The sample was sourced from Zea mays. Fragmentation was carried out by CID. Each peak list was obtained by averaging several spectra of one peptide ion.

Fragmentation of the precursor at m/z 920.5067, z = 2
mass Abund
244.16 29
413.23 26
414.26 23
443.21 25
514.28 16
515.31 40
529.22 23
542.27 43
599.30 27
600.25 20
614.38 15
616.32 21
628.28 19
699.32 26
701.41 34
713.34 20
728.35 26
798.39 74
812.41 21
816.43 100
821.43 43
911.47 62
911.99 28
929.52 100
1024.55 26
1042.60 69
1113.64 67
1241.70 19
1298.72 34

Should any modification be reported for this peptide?
No, there is none to report.

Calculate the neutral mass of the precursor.
Computed: 1838.999 Da. Method: (m/z − 1.00728) × 2.

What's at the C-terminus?
K, that is, lysine.

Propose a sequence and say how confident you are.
{"VVVDEGQALIDSVTGLPK": "99%"}

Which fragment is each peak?
y2 = 244.16, b4 = 413.23, y4 = 414.26, int. VVDE = 443.21, a5 = 514.28, y5 = 515.31, b5 = 542.27, b6 = 599.30, y6 = 614.38, y7 = 701.41, b8 = 798.39, y8 = 816.43, y16(2+) = 821.43, b9 = 911.47, parent-17(2+) = 911.99, y9 = 929.52, b10 = 1024.55, y10 = 1042.60, y11 = 1113.64, y12 = 1241.70, y13 = 1298.72